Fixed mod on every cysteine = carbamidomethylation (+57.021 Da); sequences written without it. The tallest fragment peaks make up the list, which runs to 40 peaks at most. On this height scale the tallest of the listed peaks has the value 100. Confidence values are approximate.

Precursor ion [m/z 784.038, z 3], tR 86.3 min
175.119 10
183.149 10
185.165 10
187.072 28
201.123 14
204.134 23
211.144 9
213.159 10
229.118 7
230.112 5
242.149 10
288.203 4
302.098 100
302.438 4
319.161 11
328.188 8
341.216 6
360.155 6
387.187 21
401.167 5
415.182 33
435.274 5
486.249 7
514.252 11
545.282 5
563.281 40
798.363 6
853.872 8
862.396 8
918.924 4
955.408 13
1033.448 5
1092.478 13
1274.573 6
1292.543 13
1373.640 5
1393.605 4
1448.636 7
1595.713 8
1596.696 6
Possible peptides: {"DADIVIQFGVAEHGDGYPFDGK": "99%"}
Formula: C106H152N26O35
Monoisotopic mass: 2349.0913 Da
Explained intensity: 83%
Backbone bonds with an ion: 13 of 21
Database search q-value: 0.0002
Source protein: Matrix metalloproteinase-9 (MMP9, P14780)
Location: 163-184
Protein's organism: Homo sapiens
Precursor neutral mass: 2349.092 Da
Fragment ions: int(IV-CO) (185.165), b2 (187.072), int(DI-CO) (201.123), y2 (204.134), int(IV) (213.159), int(DI) (229.118), int(IQ) (242.149), b3 (302.098), y3 (319.161), int(DIV) (328.188), int(VIQ) (341.216), int(PFD) (360.155), a4 (387.187), b4 (415.182), b5 (514.252), y5-H2O (545.282), y5 (563.281), y15 2+ (798.363), y16-NH3 2+ (853.872), y16 2+ (862.396), y17 2+ (918.924), y9 (955.408), y10 (1092.478), y12 (1292.543), y14 (1448.636), y15 (1595.713)

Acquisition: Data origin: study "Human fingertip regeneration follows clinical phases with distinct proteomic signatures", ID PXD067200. This sample is of Homo sapiens origin. The protein sample was treated with trypsin for digestion. Spectrometer: Q Exactive HF.